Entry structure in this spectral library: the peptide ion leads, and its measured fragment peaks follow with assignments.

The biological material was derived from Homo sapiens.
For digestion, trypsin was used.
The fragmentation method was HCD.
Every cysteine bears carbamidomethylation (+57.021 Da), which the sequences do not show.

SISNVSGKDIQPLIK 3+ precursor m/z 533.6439
120.081|7
128.107|5
129.102|11 [y1-H2O]
130.086|4 [y1-NH3]
136.076|3
141.066|3
144.066|2
147.113|8 [y1]
169.061|4
173.128|100 [a2]
175.119|7
183.149|3 [int(PL-CO)]
186.087|5
186.124|3 [int(GK)]
201.123|15 [b2]
202.082|19 [int(SN)]
211.144|4 [int(PL)]
233.165|4
239.096|2
260.197|7 [y2]
301.150|5 [int(SNV)]
340.123|2
377.144|2
388.183|3 [int(SNVS)]
408.188|5
435.271|3
465.241|2
470.334|16 [y4]
506.315|2 [y9++]
513.763|4
516.251|2
521.823|2
522.075|3
538.281|3
549.829|10 [y10++]
581.367|3 [y5-NH3]
595.303|10
596.305|15
599.365|7 [y11++]
629.326|3
633.307|3
633.812|4
656.387|4 [y12++]
671.388|3
672.376|2
690.803|3
691.321|3
691.403|2
699.901|57 [y13++]
709.390|4
711.485|3
712.479|2
765.407|4
766.411|9
807.399|4
826.506|10 [y7]
863.432|3
880.454|11
929.468|7
1005.468|3
1011.622|6 [y9]
1098.653|12 [y10]
1139.604|3
1252.687|2
Assignment confidence: 99%